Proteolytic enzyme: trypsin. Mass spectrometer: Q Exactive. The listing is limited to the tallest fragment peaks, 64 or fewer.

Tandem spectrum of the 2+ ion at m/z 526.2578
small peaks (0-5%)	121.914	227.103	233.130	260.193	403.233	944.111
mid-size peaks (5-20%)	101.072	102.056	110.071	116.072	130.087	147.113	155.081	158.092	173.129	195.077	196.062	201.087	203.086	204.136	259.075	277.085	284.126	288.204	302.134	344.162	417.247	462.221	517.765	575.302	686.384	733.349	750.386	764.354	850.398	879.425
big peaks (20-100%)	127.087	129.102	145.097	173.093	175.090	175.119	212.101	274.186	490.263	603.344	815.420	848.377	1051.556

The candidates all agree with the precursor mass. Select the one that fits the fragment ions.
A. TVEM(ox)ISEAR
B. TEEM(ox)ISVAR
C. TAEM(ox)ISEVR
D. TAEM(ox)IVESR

C
Count the b and y ions that match: 1 for A, 1 for B, 9 for C and 7 for D.

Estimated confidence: near certain, 99%
Peak labels:
- immonium E, 102.056
- a(2), 145.097
- b(2)-H2O, 155.081
- y(1)-NH3, 158.092
- b(2), 173.093
- y(1), 175.119
- y(2), 274.186
- b(3)-H2O, 284.126
- b(3), 302.134
- y(3), 403.233
- y(4), 490.263
- y(5), 603.344
- y(6)-CH4SO, 686.384
- y(6)-NH3, 733.349
- y(6), 750.386
- y(7), 879.425